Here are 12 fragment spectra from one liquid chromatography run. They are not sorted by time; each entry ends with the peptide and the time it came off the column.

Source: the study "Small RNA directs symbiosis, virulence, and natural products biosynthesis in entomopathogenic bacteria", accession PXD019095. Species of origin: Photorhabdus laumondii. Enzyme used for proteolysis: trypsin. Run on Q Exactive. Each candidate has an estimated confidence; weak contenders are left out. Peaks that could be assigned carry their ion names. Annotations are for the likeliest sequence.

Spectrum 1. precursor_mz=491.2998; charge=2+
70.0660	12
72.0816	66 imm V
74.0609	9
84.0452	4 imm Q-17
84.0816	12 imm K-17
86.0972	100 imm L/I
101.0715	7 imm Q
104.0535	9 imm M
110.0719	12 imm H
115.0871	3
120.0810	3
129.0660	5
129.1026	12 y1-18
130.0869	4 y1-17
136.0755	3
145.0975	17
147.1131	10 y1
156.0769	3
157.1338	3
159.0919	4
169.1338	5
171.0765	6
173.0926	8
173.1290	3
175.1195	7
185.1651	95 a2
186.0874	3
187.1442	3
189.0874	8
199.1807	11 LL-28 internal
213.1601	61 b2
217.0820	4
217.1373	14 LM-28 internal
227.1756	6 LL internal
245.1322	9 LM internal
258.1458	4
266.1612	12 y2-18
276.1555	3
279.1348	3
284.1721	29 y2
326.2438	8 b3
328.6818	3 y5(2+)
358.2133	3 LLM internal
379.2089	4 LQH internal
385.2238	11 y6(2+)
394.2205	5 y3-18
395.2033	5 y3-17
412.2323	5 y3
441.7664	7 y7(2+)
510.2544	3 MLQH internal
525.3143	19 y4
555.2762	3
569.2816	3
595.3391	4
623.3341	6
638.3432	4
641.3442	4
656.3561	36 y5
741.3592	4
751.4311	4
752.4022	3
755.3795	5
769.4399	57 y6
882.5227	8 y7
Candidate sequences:
#1 VLLMLQHK - 0.99
Recorded at 29.4 min

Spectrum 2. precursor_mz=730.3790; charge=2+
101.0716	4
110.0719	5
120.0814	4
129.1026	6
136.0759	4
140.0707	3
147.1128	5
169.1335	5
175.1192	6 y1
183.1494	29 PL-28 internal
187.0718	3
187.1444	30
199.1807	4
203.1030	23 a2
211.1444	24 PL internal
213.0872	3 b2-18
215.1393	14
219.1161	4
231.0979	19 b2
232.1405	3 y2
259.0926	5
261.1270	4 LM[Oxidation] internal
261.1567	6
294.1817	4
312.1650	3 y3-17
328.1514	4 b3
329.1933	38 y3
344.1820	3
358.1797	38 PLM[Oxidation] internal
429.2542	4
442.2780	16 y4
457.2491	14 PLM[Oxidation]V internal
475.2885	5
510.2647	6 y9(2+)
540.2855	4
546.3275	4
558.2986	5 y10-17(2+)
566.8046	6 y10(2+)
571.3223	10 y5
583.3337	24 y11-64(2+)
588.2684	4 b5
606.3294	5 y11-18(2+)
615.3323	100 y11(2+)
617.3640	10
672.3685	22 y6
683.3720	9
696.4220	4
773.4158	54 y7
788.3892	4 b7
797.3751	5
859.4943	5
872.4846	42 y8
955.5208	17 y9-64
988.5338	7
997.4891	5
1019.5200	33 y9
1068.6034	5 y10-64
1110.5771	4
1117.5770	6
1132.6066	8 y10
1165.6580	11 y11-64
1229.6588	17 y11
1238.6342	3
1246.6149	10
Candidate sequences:
#1 TEPLM[Oxidation]VTTELPGR - 0.99
Likely co-fragmented peptide: TLEEEEIAATINK, charge 2, m/z 730.88; its peaks: 147.1128 is y1, 215.1393 is b2, 261.1567 is y2, 344.1820 is b3, 475.2885 is y4, 546.3275 is y5, 617.3640 is y6, 859.4943 is y8, 988.5338 is y9, 1117.5770 is y10, 1246.6149 is y11
Recorded at 38.9 min

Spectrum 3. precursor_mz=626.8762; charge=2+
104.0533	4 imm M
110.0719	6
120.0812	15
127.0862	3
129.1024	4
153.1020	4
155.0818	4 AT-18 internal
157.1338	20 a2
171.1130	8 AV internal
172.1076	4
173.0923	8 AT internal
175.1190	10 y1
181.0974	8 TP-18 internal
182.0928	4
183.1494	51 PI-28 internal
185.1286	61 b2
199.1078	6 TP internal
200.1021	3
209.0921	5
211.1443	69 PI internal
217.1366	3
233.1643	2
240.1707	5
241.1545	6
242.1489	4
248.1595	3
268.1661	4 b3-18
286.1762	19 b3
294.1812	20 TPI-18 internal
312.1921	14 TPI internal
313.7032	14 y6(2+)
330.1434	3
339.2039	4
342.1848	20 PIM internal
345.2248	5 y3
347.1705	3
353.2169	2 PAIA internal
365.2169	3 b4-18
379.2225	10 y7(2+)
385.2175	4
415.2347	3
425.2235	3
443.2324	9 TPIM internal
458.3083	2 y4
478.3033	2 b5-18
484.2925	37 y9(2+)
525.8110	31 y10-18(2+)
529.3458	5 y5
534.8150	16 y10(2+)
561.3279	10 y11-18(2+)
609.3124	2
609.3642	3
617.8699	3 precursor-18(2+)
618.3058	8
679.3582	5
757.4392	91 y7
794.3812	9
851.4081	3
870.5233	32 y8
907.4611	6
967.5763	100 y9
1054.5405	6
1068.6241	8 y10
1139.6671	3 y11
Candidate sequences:
#1 LATPIMPAIAVR - 0.99
Recorded at 53.4 min

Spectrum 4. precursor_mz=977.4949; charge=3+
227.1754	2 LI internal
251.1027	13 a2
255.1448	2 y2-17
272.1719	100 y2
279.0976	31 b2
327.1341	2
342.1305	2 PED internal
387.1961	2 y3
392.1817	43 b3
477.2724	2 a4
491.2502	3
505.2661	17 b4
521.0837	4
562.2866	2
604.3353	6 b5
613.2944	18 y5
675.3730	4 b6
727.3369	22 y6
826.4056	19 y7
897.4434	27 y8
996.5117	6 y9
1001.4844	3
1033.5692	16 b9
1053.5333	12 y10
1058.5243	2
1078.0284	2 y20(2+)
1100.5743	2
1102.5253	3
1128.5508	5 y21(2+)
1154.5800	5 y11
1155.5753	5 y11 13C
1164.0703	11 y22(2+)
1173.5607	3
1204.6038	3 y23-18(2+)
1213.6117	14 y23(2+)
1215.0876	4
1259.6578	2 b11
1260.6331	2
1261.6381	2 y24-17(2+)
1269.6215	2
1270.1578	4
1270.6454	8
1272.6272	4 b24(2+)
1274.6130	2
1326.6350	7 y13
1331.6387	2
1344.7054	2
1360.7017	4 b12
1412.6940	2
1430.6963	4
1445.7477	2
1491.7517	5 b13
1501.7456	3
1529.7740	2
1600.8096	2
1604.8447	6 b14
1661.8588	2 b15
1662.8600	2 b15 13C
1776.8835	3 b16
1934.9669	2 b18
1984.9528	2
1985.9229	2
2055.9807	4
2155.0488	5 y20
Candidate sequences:
#1 DYLIVATTRPETMLGDTGVAVNPEDPR - 0.99
Recorded at 57.5 min

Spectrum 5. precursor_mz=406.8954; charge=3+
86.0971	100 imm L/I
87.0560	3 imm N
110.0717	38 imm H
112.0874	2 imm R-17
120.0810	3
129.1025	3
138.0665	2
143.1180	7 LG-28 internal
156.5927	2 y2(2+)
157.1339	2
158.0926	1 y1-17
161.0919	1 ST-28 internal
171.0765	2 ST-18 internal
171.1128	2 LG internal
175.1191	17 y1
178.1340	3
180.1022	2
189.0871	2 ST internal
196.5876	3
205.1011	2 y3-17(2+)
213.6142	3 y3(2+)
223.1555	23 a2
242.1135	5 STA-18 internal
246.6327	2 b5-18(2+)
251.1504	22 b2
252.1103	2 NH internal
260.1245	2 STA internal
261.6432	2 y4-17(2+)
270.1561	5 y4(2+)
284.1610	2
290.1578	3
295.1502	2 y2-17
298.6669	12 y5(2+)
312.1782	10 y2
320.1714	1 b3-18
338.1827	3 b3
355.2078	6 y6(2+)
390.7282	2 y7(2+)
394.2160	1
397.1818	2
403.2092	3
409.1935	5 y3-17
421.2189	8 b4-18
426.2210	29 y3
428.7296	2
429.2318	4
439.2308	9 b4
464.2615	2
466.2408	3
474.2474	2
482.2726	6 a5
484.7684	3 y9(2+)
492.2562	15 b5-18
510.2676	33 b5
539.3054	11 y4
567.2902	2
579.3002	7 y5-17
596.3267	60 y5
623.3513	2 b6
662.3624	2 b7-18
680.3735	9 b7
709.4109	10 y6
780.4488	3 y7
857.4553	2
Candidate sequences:
#1 HISTALGLNHR - 0.99
Recorded at 18.4 min

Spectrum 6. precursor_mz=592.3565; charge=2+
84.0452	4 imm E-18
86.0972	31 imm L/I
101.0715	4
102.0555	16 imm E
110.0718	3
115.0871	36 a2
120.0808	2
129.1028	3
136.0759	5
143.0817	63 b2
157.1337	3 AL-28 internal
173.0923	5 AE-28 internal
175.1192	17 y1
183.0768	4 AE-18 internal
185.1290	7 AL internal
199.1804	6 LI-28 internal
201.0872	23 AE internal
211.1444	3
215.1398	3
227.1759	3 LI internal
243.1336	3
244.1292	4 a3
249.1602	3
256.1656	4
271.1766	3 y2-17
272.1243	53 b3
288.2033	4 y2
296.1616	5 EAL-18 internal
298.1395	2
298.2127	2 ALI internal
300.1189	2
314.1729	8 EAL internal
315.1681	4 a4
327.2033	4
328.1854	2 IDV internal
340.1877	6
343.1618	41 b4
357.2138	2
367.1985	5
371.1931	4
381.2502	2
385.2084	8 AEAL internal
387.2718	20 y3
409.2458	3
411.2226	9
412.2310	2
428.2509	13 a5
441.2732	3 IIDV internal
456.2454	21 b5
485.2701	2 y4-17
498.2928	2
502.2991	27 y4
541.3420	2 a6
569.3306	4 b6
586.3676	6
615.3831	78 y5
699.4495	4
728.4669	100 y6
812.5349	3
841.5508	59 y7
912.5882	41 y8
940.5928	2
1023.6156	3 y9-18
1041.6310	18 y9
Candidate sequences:
#1 AAEALIIDVIR - 0.99
Recorded at 59.8 min

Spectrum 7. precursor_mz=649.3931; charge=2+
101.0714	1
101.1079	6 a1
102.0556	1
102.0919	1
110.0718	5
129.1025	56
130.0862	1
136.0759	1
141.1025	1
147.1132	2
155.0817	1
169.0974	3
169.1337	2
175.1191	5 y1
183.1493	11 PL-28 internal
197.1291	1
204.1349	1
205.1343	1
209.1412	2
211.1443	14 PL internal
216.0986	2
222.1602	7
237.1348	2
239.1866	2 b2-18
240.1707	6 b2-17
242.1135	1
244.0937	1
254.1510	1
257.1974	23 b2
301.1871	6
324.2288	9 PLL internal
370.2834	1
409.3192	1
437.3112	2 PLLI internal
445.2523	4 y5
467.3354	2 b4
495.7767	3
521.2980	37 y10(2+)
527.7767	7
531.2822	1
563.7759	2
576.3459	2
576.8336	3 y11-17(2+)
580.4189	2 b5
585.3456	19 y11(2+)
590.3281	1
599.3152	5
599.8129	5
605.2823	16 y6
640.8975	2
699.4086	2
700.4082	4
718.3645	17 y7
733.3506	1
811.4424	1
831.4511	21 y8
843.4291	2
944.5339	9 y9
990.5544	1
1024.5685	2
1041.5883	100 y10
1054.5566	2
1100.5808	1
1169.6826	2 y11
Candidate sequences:
#1 KKPLLIC[Carbamidomethyl]GGGVR - 0.99
Recorded at 19.4 min

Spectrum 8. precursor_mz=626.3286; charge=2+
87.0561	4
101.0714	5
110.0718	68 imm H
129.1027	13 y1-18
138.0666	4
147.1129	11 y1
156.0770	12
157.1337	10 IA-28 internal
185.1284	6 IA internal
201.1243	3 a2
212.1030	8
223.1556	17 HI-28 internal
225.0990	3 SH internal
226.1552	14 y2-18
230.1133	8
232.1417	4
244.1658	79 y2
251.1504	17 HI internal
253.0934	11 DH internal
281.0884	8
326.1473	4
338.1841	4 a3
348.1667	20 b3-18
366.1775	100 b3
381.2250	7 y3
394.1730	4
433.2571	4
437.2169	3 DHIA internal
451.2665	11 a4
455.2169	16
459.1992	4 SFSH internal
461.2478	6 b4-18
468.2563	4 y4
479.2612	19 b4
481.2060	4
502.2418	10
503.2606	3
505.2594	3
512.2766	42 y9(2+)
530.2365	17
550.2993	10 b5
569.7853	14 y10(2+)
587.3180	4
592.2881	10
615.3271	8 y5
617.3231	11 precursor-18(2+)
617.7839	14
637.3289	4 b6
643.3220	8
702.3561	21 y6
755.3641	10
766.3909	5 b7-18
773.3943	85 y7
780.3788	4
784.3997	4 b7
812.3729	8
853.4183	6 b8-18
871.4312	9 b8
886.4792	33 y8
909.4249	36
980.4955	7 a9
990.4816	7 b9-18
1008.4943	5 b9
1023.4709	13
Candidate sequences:
#1 LDHIASFSHPK - 0.99
Recorded at 18.6 min

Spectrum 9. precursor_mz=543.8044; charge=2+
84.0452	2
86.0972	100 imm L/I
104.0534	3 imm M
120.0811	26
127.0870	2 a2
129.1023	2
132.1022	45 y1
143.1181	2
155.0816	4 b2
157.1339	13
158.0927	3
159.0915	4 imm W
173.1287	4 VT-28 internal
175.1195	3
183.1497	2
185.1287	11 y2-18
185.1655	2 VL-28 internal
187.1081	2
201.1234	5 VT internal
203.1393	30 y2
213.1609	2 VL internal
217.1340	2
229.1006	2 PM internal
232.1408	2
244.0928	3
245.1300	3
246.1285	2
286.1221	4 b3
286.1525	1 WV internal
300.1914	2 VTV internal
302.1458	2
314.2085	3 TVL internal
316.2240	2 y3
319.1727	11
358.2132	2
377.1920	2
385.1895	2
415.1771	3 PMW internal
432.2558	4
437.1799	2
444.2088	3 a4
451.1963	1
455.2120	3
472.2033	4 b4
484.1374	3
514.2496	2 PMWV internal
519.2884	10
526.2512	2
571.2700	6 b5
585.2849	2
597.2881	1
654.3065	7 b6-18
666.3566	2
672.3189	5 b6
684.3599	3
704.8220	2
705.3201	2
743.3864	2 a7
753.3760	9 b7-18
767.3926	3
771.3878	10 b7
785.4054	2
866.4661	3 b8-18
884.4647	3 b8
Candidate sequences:
#1 GPMWVTVLAL - 0.99
Recorded at 82.0 min

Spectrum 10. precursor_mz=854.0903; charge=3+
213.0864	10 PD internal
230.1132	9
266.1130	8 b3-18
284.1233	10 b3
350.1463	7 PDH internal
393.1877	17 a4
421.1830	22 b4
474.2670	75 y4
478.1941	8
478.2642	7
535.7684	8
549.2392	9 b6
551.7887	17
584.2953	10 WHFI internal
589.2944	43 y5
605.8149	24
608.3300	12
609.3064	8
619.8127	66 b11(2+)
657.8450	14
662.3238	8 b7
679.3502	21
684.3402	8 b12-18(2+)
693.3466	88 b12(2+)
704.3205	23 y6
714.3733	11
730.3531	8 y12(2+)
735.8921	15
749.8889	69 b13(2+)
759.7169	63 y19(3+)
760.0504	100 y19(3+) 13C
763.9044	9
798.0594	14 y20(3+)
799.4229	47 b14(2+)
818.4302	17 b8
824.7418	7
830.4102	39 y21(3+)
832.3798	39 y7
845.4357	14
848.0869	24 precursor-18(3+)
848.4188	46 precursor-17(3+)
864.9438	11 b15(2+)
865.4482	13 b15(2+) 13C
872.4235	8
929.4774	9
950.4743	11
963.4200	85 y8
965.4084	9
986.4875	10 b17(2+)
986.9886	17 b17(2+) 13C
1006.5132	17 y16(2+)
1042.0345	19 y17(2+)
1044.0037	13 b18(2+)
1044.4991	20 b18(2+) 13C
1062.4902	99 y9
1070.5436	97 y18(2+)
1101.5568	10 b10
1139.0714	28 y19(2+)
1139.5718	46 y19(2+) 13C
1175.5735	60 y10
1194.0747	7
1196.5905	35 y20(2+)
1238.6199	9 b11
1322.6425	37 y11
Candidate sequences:
#1 APDHGALRPWHFIVMQDDGIER - 0.99
Recorded at 47.2 min

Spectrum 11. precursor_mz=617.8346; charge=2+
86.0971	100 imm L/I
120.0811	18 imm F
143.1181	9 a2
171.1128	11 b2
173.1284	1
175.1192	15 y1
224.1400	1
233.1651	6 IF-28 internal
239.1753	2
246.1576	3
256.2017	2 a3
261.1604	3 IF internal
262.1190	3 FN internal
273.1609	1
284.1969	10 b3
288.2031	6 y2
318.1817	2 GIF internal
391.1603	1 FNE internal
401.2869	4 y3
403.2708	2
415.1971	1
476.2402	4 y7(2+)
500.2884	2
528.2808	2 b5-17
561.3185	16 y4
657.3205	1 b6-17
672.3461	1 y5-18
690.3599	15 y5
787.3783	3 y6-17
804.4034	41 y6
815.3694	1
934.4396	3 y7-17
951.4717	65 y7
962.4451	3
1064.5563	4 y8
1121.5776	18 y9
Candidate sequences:
#1 LGIFNEC[Carbamidomethyl]LIR - 0.99
Recorded at 56.0 min

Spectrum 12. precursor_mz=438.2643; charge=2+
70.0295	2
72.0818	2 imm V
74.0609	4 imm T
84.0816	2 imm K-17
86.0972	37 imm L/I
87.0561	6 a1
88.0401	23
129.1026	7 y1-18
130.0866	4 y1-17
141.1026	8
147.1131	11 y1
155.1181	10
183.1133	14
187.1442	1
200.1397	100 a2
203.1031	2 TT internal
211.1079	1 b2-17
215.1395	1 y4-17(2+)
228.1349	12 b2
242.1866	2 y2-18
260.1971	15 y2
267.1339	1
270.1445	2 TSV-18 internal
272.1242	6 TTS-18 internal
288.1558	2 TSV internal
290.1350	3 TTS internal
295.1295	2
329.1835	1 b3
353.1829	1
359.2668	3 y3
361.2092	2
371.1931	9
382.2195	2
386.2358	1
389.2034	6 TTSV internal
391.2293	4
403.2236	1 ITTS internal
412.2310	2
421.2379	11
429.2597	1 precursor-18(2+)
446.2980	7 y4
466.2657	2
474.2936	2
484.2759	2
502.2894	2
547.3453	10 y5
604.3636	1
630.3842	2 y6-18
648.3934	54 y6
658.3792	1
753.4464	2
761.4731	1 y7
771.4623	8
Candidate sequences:
#1 NITTSVLK - 0.99
Recorded at 25.4 min